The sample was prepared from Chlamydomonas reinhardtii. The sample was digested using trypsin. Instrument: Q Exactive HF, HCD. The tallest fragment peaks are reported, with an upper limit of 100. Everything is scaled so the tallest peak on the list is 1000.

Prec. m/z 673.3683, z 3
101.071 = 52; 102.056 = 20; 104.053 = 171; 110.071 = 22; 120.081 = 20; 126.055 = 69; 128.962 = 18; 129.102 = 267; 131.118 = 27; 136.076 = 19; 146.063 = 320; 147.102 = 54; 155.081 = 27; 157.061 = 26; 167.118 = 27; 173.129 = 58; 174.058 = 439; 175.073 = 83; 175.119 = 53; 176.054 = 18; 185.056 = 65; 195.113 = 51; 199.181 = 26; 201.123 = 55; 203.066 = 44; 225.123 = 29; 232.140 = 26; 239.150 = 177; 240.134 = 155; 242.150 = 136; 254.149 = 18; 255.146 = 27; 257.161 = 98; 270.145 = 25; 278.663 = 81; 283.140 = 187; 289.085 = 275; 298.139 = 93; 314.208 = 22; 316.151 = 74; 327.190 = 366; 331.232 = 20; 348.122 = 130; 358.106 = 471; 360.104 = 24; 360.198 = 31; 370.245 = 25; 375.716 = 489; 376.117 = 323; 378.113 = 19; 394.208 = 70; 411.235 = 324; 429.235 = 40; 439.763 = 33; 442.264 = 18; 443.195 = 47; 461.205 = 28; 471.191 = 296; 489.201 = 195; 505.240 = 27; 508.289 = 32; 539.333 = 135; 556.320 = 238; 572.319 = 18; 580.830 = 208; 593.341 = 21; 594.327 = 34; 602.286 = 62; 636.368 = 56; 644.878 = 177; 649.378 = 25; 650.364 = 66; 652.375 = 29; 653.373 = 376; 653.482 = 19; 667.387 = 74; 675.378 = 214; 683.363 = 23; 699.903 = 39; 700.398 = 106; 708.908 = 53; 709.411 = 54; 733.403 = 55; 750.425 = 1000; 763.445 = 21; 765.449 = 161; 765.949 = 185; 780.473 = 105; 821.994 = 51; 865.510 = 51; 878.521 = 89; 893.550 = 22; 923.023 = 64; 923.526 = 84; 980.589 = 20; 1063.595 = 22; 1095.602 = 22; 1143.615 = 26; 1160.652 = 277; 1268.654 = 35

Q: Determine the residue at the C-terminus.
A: It is arginine (R).

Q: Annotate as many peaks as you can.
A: y1 +R at 175.119, y2 +G at 232.140, y3 +Q at 360.198, y5 +PV at 556.320, y5(2+) at 278.663, y6 +P at 653.373, y6(2+) at 327.190, y7 +P at 750.425, y7(2+) at 375.716, y8 +K at 878.521, y8(2+) at 439.763, y10 +GQ at 1063.595, y11 +P at 1160.652, y11(2+) at 580.830, y12(2+) +K at 644.878, y13(2+) +Q at 708.908, y14(2+) +L at 765.449, y15(2+) +L at 821.994, y16(2+) +S at 865.510, y17(2+) +D at 923.023, b1 +(+42.01)-M at 174.058, b2 +D at 289.085, b3 +S at 376.117, b4 +L at 489.201, b5 +L at 602.286, b12(2+) at 683.363, y7-17 at 733.403, y11-17(2+) at 572.319, y12-17(2+) at 636.368, y13-17(2+) at 700.398, b3-18 at 358.106, b4-18 at 471.191, a1 at 146.063, a3 at 348.122, a4 at 461.205, int(PG) at 155.081, int(PP-28) at 167.118, int(SL-28) at 173.129, int(DS-28) at 175.073, int(DS-18) at 185.056, int(PP) at 195.113, int(SL) at 201.123, int(DS) at 203.066, int(LQ) at 242.150, int(QK) at 257.161, int(PGQ) at 283.140, int(DSL-18) at 298.139, int(SLL) at 314.208, int(DSL) at 316.151, int(LQK) at 370.245, int(QKPG) at 411.235, int(DSLL) at 429.235, int(SLLQ) at 442.264, int(PGQKP) at 508.289, imm(Q) at 101.071, imm(M) at 104.053, y13(2+) iso1 at 709.411, y14(2+) iso1 at 765.949, y17(2+) iso1 at 923.526

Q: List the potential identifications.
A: {"(+42.01)-MDSLLQKPGQKPPPVQGR": "almost certain"}

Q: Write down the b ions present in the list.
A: b1, b2, b3, b4, b5 and b12.

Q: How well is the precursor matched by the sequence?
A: Using the theoretical m/z of 673.3666, one obtains an error of +2.6 ppm.

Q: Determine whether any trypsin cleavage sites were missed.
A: None.